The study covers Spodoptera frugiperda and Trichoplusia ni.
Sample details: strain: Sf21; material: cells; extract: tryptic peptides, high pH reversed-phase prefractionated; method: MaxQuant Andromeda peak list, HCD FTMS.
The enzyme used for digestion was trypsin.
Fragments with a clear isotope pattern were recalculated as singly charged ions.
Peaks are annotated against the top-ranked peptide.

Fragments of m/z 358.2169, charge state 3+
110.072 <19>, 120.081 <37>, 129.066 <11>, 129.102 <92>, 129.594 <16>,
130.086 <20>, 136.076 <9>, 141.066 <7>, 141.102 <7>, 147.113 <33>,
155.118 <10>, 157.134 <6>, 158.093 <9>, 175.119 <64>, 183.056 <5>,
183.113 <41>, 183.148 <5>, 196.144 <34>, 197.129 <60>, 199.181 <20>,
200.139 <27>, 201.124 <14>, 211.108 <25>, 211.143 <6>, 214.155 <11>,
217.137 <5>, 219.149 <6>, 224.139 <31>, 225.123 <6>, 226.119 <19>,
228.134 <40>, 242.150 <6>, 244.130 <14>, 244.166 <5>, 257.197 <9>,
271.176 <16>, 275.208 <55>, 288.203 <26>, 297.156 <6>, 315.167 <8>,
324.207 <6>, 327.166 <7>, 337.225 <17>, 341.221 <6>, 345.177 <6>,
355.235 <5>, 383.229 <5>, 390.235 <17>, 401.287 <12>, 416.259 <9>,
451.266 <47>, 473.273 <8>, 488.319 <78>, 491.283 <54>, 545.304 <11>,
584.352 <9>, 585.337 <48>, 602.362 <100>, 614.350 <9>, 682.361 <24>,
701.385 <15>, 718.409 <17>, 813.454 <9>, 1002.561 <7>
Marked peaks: y1 +K at 147.113; y2 +K at 275.208; y3 +D at 390.235; y4 +T at 491.283; y6 +NL at 718.409; b2 +QL at 242.150; b3 +L at 355.235; y1-H2O at 129.102; y1-NH3 at 130.086; y2-H2O at 257.197; y2-NH3^2 at 129.594; y4-H2O at 473.273; y6-NH3 at 701.385; b2-H2O at 224.139; b2-NH3 at 225.123; b3-H2O at 337.225; b4-H2O at 451.266; a2 at 214.155; TDK-H2O internal at 327.166; LLN internal at 341.221; TDK internal at 345.177
Peptide: QLLNLTDKK (0.99)
Formula: C47H85N13O15 | Calculated mass: 1071.6288 Da | Error: +0.1 ppm | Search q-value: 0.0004 | Measured neutral mass: 1071.629 Da